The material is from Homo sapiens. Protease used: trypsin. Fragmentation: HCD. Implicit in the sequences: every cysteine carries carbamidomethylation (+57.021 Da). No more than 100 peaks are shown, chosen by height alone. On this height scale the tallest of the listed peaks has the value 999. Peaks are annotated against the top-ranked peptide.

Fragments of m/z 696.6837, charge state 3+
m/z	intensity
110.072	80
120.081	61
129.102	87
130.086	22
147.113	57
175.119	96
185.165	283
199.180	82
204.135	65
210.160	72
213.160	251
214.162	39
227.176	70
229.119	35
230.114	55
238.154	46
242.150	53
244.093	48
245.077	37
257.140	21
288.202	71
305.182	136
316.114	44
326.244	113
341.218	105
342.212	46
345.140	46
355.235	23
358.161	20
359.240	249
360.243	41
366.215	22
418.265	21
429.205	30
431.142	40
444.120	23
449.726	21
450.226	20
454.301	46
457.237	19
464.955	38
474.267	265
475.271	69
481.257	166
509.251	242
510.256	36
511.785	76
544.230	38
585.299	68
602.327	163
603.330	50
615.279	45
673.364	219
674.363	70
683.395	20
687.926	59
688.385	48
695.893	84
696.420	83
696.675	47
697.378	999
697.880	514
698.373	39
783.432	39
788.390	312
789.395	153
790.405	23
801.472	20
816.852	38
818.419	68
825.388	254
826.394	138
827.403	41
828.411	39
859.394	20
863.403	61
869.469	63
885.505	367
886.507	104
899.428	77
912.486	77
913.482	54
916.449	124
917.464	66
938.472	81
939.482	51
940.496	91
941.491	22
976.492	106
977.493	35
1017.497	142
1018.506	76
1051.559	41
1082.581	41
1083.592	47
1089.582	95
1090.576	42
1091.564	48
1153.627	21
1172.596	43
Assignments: y1 +R 175.12 | y2 +L 288.20 | y3 +A 359.24 | y4 +N(+0.98) 474.27 | y5 +Q 602.33 | y6 +A 673.36 | y7 +D 788.39 | y8 +Q 916.45 | y9 +T 1017.50 | y9(2+) 509.25 | b2 +LV 213.16 | b3 +I 326.24 | b6 +LDE 683.40 | b8 +AD 869.47 | b9 +A 940.50 | b11 +MT 1172.60 | y3-NH3 342.21 | y4-NH3 457.24 | y5-NH3 585.30 | y8-NH3 899.43 | y8-H2O(2+) 449.73 | y15-NH3(2+) 816.85 | a2 185.17 | IL-CO internal 199.18 | IL internal 227.18 | LD internal 229.12 | TQ internal 230.11 | QD internal 244.09 | DE internal 245.08 | DEA internal 316.11 | TQD internal 345.14 | LDE internal 358.16 | DEAD internal 431.14 | b2+i 214.16 | y3+i 360.24 | y8-H2O(2+)+i 450.23 | y4+i 475.27 | y5+i 603.33 | y6+i 674.36 | y7+i 789.40 | y7+2i 790.41 | b9+i 941.49 | y9+i 1018.51
Leading candidate: LVILDEADAMTQDAQN(+0.98)ALR [99%]
Molecular formula: C87H146N24O33S
Calculated mass: 2087.0205 Da
Share of listed intensity explained: 44%
Backbone bonds with an ion: 14 of 18
Source protein: Replication factor C subunit 5 (RFC5, P40937)
Protein positions: 121-139
Taxon: Homo sapiens
Residues the ladder does not order: L1-V2, L4-E6, A7-D8